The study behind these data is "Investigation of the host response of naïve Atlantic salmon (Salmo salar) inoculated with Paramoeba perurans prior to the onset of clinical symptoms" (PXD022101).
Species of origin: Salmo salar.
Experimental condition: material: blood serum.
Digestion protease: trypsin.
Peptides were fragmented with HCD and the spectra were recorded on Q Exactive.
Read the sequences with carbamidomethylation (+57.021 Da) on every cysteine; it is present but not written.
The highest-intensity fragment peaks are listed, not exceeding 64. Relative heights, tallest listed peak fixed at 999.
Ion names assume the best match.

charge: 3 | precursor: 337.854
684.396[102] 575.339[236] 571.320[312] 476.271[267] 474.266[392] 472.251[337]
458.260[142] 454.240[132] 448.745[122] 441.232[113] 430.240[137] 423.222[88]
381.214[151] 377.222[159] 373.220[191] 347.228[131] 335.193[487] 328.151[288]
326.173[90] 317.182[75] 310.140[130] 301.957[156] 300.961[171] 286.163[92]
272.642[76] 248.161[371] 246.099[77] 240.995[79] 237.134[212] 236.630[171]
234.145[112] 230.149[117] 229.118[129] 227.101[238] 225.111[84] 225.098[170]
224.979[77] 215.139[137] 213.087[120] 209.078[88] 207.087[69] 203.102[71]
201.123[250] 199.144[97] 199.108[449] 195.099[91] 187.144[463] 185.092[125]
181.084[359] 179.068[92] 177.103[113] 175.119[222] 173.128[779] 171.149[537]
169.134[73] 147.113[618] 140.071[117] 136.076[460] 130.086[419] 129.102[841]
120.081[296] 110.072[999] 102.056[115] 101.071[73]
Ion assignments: 147.113: y1 +K, 248.161: y2 +T, 335.193: y3 +S, 472.251: y4 +H, 236.630: y4++, 571.320: y5 +V, 286.163: y5++, 684.396: y6 +I, 227.101: b2 +PE, 328.151: b3 +T, 441.232: b4 +I, 129.102: y1-H2O, 130.086: y1-NH3, 230.149: y2-H2O, 317.182: y3-H2O, 454.240: y4-H2O, 448.745: y8-H2O++, 310.140: b3-H2O, 423.222: b4-H2O, 199.108: a2, 102.056: imm E, 110.072: imm H
Putative peptide: PETIVHSTK
ID confidence: confident, 99%
Not ruled out: nothing close
Modifications: none | Molecular formula: C44H74N12O15 | Intensity explained: 46% | From protein: Leucine-rich repeat-containing protein DDB_G0290503 isoform X1 (LOC106569441, A0ABM3CUI0) | Position in protein: 2132-2140 | Species: Salmo salar | Observed mass: 1010.540 Da | Cleavage: one end was not made by the enzyme | Residues the ladder does not order: P1-E2